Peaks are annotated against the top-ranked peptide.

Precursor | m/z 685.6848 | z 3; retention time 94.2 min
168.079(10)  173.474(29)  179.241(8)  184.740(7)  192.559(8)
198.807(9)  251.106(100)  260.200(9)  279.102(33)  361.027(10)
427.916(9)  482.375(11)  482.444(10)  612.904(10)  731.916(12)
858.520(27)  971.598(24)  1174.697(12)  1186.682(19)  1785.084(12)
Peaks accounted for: {"y2": 260.200, "y7": 858.520, "y8": 971.598, "y11": 1186.682, "y13²⁺": 731.916, "b2": 279.102, "a2": 251.106}
Potential peptides: {"DYVSQFEGSALGK(cm)QLNLK": 0.35, "something unlisted": 0.65}
Observed mass: 2054.033 Da

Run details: The protease used was trypsin. Instrument used: Orbitrap Fusion.